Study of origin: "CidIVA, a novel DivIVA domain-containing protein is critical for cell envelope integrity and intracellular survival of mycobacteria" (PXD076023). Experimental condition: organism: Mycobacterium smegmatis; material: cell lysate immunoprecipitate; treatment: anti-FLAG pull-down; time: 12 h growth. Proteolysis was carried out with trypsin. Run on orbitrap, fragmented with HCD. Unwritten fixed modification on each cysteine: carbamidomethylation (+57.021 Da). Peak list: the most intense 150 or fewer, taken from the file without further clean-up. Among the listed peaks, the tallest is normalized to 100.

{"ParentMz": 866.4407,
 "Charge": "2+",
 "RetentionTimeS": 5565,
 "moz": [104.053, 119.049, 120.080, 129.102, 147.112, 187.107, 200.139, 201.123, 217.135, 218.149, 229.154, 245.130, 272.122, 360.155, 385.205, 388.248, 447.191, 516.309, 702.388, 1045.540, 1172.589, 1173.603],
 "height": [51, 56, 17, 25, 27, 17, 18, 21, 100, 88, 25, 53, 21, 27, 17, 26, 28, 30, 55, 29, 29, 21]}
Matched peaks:
mz,ion
147.112,y(1)+ +K
218.149,y(2)+ +A
388.248,y(4)+ +AV
516.309,y(5)+ +Q
702.388,y(6)+ +W
1172.589,y(10)+
245.130,b(2)+ +ML
360.155,b(3)+ +D
447.191,b(4)+ +S
129.102,y(1)-H2O+
200.139,y(2)-H2O+
201.123,y(2)-NH3+
217.135,a(2)+
104.053,immonium M
1173.603,y(10)+ 13C
Candidate peptides:
1. MLDSLQDQVWQAVAK, 99%
PTMs: none
Elemental formula: C76H122N20O24S
Explained intensity: 77%
Bond coverage: 9 of 14
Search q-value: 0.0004
Neutral mass: 1730.867 Da